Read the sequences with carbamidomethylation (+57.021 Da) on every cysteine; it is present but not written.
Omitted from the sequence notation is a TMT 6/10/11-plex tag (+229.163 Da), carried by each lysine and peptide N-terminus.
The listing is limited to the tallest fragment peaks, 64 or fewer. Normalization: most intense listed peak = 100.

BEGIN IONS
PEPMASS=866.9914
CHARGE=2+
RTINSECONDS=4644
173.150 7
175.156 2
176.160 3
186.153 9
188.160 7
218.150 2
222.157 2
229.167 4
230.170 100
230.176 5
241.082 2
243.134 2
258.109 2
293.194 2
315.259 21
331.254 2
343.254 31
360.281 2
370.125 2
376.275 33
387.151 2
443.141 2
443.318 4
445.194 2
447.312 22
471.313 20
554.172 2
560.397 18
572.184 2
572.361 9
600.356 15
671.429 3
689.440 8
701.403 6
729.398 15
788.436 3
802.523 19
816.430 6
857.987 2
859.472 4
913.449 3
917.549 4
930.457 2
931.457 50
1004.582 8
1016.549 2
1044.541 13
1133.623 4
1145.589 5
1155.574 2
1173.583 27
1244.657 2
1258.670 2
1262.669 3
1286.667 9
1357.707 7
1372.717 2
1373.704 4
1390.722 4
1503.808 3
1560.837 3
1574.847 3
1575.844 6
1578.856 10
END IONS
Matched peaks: 376.275 (y1 +K) | 447.312 (y2 +A) | 560.397 (y3 +L) | 689.440 (y4 +E) | 802.523 (y5 +L) | 917.549 (y6 +D) | 1004.582 (y7 +S) | 1133.623 (y8 +E) | 1262.669 (y9 +E) | 1390.722 (y10 +Q) | 343.254 (b1 +L) | 471.313 (b2 +Q) | 600.356 (b3 +E) | 729.398 (b4 +E) | 816.430 (b5 +S) | 931.457 (b6 +D) | 1044.541 (b7 +L) | 1173.583 (b8 +E) | 1286.667 (b9 +L) | 1357.707 (b10 +A) | 671.429 (y4-18) | 1244.657 (y9-18) | 1372.717 (y10-18) | 1373.704 (y10-17) | 913.449 (b6-18) | 1155.574 (b8-18) | 315.259 (a1) | 443.318 (a2) | 572.361 (a3) | 701.403 (a4) | 788.436 (a5) | 1016.549 (a7) | 1145.589 (a8) | 1258.670 (a9) | 857.987 (prec-18^2) | 243.134 (int LE) | 258.109 (int QE) | 387.151 (int QEE) | 445.194 (int ESDL) | 230.170 (whole tag)
ID: LQEESDLELAK
Match probability: 99%
Chemical formula: C70[13C]8H131N15[15N]2O26; Error: +1.3 ppm; Cleavages seen: 10 of 10; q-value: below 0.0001; Protein: Eukaryotic translation initiation factor 3 subunit J (EIF3J, O75822); Organism: Homo sapiens; Precursor neutral mass: 1731.968 Da

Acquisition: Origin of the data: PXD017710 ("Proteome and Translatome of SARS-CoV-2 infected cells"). Sample organism: Homo sapiens. Experimental condition: run type: fraction series; material: cells; fraction: 2. Protein cleavage by trypsin. How were the spectra acquired? On Q Exactive HF, using HCD.